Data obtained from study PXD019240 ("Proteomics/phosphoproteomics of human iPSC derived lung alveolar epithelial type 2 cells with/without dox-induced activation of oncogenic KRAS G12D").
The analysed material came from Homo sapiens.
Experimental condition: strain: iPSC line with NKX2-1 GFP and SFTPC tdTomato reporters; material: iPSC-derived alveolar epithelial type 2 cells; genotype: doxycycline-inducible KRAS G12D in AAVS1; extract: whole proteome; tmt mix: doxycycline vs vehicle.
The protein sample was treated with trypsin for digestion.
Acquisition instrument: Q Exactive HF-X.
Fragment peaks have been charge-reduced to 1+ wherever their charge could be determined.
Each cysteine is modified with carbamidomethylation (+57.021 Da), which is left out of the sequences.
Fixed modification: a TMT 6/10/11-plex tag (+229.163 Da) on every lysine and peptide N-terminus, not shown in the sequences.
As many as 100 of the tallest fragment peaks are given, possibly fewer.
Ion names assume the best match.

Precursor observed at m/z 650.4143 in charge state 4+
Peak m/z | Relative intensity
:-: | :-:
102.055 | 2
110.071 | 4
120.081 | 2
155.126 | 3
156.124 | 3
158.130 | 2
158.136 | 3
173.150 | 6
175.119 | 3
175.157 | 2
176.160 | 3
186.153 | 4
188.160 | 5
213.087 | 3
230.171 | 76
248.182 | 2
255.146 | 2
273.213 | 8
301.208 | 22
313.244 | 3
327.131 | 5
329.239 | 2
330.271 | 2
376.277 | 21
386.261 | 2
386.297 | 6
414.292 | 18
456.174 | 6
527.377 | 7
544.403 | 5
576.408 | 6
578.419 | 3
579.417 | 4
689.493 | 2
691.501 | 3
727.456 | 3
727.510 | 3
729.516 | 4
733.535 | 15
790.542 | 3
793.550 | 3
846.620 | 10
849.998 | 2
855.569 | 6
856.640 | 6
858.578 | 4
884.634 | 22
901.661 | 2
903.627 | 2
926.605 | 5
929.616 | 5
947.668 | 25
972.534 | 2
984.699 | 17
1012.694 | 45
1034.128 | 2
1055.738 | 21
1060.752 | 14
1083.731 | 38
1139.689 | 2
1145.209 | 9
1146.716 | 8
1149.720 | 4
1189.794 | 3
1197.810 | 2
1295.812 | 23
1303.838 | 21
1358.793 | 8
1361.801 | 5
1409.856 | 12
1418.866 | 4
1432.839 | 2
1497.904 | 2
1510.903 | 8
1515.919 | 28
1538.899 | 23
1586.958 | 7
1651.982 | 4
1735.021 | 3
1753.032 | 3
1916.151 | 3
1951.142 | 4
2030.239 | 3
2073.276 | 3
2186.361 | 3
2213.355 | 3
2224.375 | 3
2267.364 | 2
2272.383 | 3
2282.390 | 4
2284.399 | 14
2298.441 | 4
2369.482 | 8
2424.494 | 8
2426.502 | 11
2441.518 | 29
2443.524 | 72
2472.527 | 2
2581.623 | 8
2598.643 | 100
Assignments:
376.277 → y(1) +K
733.535 → y(2) +K
846.620 → y(3) +I
947.668 → y(4) +T
1060.752 → y(5) +I
1189.794 → y(6) +E
1303.838 → y(7) +N
1418.866 → y(8) +D
1515.919 → y(9) +P
1586.958 → y(10) +A
2298.441 → y(14)
1149.720 → y(14)^2
301.208 → b(1) +A
414.292 → b(2) +I
527.377 → b(3) +L
884.634 → b(4) +K
1012.694 → b(5) +Q
1083.731 → b(6) +A
1295.812 → b(8) +PD
1409.856 → b(9) +N
1538.899 → b(10) +E
1651.982 → b(11) +I
1753.032 → b(12) +T
1497.904 → y(9)-18
1735.021 → b(12)-18
273.213 → a(1)
386.297 → a(2)
856.640 → a(4)
984.699 → a(5)
1055.738 → a(6)
1510.903 → a(10)
2598.643 → p
327.131 → internal-PDN
456.174 → internal-PDNE
102.055 → imm. E
230.171 → tag ion
Ranked matches:
1) AILKQAPDNEITIKK | almost certain, 99%
Monoisotopic mass: 2597.6291 Da; Error: -0.4 ppm; Matched intensity: 65%; Cleavages seen: 14 of 14; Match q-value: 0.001; Protein match: Cell growth-regulating nucleolar protein (LYAR, Q9NX58); Species: Homo sapiens; Measured neutral mass: 2597.628 Da